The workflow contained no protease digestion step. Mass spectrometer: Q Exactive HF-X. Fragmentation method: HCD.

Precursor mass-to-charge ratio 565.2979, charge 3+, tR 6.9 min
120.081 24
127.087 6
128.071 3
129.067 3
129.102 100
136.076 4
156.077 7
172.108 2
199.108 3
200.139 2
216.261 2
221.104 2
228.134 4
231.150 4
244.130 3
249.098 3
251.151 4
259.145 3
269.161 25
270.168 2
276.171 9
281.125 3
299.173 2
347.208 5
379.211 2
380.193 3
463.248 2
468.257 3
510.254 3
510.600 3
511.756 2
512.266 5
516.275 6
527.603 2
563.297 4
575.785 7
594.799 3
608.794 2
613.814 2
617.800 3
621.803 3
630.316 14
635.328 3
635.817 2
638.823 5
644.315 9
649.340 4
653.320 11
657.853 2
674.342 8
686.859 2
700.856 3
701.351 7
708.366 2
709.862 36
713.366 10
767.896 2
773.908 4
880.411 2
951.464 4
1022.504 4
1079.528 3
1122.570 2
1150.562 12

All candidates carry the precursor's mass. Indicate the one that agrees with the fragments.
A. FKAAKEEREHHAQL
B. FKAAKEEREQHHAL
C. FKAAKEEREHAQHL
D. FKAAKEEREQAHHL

Chosen: C (FKAAKEEREHAQHL).

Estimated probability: 99%
Interpreted peaks:
120.081	imm(F)
251.151	y2-H2O
259.145	b2-NH3
269.161	y2
276.171	b2
347.208	b3
379.211	y3-H2O
380.193	y3-NH3
468.257	y4
510.254	y8++
516.275	y13+++
613.814	b10++
630.316	y10-NH3++
638.823	y10++
649.340	b11++
674.342	y11++
700.856	y12-H2O++
701.351	y12-NH3++
709.862	y12++
713.366	b12++
773.908	y13++